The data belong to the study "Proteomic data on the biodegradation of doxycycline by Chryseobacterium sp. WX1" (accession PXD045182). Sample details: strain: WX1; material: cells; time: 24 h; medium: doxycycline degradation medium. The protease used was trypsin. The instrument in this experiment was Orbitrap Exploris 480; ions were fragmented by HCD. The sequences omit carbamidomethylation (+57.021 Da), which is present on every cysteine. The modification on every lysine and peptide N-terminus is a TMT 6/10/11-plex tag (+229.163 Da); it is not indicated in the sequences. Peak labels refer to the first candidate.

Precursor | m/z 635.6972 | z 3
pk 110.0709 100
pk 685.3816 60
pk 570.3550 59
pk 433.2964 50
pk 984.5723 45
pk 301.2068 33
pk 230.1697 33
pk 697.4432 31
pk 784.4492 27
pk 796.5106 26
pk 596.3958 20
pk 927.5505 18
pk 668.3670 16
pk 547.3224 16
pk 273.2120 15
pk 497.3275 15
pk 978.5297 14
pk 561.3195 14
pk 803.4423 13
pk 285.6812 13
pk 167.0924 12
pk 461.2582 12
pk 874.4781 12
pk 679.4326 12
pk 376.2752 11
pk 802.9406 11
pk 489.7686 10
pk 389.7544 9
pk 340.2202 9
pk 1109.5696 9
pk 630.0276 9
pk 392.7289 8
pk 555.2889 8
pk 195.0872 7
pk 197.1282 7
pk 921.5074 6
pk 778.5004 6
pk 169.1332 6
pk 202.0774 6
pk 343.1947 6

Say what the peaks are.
{"376.2752": "y1", "433.2964": "y2", "570.3550": "y3", "285.6812": "y3 2+", "685.3816": "y4", "343.1947": "y4 2+", "784.4492": "y5", "392.7289": "y5 2+", "921.5074": "y6", "461.2582": "y6 2+", "978.5297": "y7", "489.7686": "y7 2+", "1109.5696": "y8", "555.2889": "y8 2+", "802.9406": "y13 2+", "301.2068": "b1", "497.3275": "b3", "596.3958": "b4", "697.4432": "b5", "796.5106": "b6", "927.5505": "b7", "984.5723": "b8", "561.3195": "b9 2+", "668.3670": "b11 2+", "679.4326": "b5-H2O", "778.5004": "b6-H2O", "273.2120": "a1", "167.0924": "internal GH-CO", "169.1332": "internal PV-CO", "195.0872": "internal GH", "197.1282": "internal PV", "110.0709": "immonium H", "230.1697": "cleaved tag", "803.4423": "y13 2+ isotope"}

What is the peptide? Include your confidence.
APVVTVMGHVDHGK - 0.99